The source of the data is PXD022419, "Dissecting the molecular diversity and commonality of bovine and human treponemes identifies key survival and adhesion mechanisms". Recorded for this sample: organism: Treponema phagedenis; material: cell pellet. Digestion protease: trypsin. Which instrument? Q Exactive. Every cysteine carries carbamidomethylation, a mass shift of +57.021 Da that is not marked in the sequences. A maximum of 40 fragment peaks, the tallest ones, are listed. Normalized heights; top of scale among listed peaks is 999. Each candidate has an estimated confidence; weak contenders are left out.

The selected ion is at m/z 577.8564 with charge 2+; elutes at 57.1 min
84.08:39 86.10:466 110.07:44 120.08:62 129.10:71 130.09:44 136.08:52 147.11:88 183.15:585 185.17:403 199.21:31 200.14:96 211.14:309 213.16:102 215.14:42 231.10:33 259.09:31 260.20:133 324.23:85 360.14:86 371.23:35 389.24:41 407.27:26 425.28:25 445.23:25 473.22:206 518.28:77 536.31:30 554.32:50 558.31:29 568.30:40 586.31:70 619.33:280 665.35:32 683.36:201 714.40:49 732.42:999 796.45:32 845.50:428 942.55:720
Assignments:
  84.08 K-NH3 immonium
  86.10 L/I immonium
  129.10 y1-H2O
  130.09 y1-NH3
  147.11 y1
  183.15 LP-CO internal
  185.17 a2
  211.14 LP internal
  213.16 b2
  215.14 LT internal
  231.10 TE internal
  259.09 EE internal
  260.20 y2
  324.23 LPI internal
  360.14 TEE internal
  371.23 y3-H2O
  389.24 y3
  425.28 PILT internal
  473.22 LTEE internal
  518.28 y4
  554.32 PILTE internal
  619.33 y5
  683.36 PILTEE internal
  714.40 y6-H2O
  732.42 y6
  845.50 y7
  942.55 y8
Best match: VLPILTEEIK
ID confidence: confident, 99%
Runners-up: none found
Mods: none
Molecular formula: C54H95N11O16
Precursor mass error: +2.1 ppm
Matched intensity: 91%
Cleavages seen: 8 of 9
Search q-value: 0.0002
Order taken from the database: V1-L2